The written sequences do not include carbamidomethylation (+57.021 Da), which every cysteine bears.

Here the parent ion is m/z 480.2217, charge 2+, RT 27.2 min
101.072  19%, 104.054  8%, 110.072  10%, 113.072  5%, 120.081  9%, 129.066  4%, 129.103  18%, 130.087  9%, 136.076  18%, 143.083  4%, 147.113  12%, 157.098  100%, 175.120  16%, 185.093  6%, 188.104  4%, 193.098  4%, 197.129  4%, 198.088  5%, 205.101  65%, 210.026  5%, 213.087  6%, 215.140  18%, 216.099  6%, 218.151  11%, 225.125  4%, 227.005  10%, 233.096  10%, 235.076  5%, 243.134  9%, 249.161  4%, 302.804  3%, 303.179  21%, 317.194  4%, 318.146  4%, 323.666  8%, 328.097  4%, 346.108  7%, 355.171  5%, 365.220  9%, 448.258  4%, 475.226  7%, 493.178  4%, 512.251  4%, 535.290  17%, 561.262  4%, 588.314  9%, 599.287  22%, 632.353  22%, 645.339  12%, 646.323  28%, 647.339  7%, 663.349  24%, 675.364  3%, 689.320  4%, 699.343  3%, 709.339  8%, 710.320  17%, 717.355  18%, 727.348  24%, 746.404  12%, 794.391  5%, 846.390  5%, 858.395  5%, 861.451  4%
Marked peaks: 205.101 a2 | 663.349 y6-CH4SO | 727.348 y6 | 599.287 y5 | 101.072 Q immonium | 129.103 y1-H2O | 535.290 y5-CH4SO | 710.320 y6-NH3 | 147.113 y1 | 218.151 y2 | 233.096 b2 | 130.087 y1-NH3 | 365.220 y3 | 120.081 F immonium | 709.339 y6-H2O | 104.054 M immonium | 794.391 y7-CH4SO | 355.171 y6-H2O^2 | 858.395 y7 | 448.258 y4-CH4SO | 512.251 y4
Top hit: TMQSM[Oxidation]FAK
P(correct): 0.99
PTMs: oxidation on M5
Elemental formula: C40H66N10O13S2
Monoisotopic mass: 958.4252 Da
Error: +3.8 ppm
Matched intensity: 41%
Bonds covered: 7 of 7
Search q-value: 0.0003

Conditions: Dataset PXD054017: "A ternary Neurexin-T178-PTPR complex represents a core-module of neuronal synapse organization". Organisms in this study: Mus musculus and Rattus norvegicus. Protease for the digest: trypsin. Fragmentation was done with HCD.